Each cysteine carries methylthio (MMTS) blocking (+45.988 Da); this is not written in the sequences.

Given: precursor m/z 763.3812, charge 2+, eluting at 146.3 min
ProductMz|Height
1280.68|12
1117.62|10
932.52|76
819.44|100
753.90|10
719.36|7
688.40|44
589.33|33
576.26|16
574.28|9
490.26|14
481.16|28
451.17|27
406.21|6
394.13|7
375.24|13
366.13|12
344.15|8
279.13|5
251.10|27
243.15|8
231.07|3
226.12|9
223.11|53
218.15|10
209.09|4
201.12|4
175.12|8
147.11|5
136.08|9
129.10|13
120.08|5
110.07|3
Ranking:
1. SYDDLLMVVDSIR - confident, 99%
Modified residues: none | Formula: C66H108N16O23S | Theoretical neutral mass: 1524.7494 Da | Error: -1.0 ppm | Share of listed intensity explained: 67% | Backbone bonds with an ion: 8 of 12 | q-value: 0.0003 | Protein match: purine-nucleoside phosphorylase (HPBE_LOCUS23247, A0A183GKM8) | Position in protein: 7-19 | Species: Heligmosomoides polygyrus | Precursor neutral mass: 1524.748 Da
Marked peaks:
- 375.24: y3+
- 490.26: y4+
- 589.33: y5+
- 688.40: y6+
- 819.44: y7+
- 932.52: y8+
- 366.13: b3+
- 481.16: b4+
- 223.11: a2+
- 201.12: internal SI
- 344.15: internal DDL
- 394.13: internal YDD
- 136.08: imm(Y)

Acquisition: This one is from Heligmosomoides polygyrus bakeri. The study compares the excretory-secretory proteins of Heligmosomoides polygyrus bakeri fourth-stage larvae, males and females, that developed in mice with dextran sulphate sodium-induced colitis or in untreated control mice. Larvae were collected six days after infection, cultured by sex, and their secreted proteins identified by LC-MS/MS. Sample details: material: excretory-secretory products; time: L4 stage (6 days post infection). enzyme=trypsin. The spectra were recorded on LTQ Orbitrap Elite.